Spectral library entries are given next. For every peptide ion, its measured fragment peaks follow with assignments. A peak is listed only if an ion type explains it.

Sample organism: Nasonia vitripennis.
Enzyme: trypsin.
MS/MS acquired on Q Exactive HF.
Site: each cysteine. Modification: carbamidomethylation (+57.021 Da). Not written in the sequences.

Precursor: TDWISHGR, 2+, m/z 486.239
74.060 7 a1
86.097 100 imm L/I
110.071 22 imm H
158.092 5 y1-NH3
159.091 29 imm W
175.119 39 y1
189.087 6 a2
217.082 4 b2
369.689 7 y6-NH3++
378.201 6 y6++
403.163 5 b3
456.232 23 y4
569.315 14 y5
738.377 16 y6-NH3
755.397 7 y6
Estimated probability: 0.98

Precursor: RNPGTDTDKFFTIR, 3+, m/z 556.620
120.081 100 imm F
175.119 57 y1
271.150 25 b2
389.251 26 y3
514.281 14 y8++
514.783 16 y8++ M+1
526.277 13 b5
536.319 71 y4
550.620 19 p-H2O+++
550.944 21 p-NH3+++
566.772 11 b10++
641.299 51 b6
683.388 94 y5
742.348 14 b7
811.488 17 y6
857.374 61 b8
926.499 11 y7
985.466 9 b9
Estimated probability: 0.99

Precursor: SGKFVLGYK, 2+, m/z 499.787
72.081 23 imm V
84.081 36 imm K-NH3
86.097 46 imm L/I
101.107 2 imm K
117.066 3 a2
120.081 17 imm F
129.102 100 y1-H2O
130.086 17 y1-NH3
136.075 22 imm Y
143.117 1 int. LG-CO
145.060 3 b2
147.112 31 y1
171.112 1 int. LG
186.123 14 int. GK
219.148 2 int. FV-CO
247.143 2 int. FV
255.146 3 b3-H2O
273.154 4 b3
276.171 1 int. KF
310.175 6 y2
367.197 11 y3
402.212 1 b4-H2O
417.250 1 int. FVLG
419.244 4 y7-NH3++
420.224 8 b4
427.760 8 y7++
456.267 8 y8++
480.280 11 y4
490.780 2 p-H2O++
491.270 8 p-NH3++
519.291 3 b5
579.351 12 y5
726.417 26 y6
Estimated probability: 0.99

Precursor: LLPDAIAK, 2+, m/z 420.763
70.066 15 imm P
84.081 2 imm K-NH3
86.097 100 imm L/I
129.102 8 y1-H2O
130.086 2 y1-NH3
147.112 6 y1
199.180 93 a2
200.139 1 y2-H2O
213.086 5 int. PD
218.150 7 y2
227.175 21 b2
284.124 23 int. PDA
307.678 45 y6++
331.234 4 y3
397.207 13 int. LPDA
402.270 15 y4
468.244 8 int. PDAIA
517.295 8 y5
614.350 46 y6
Estimated probability: 0.99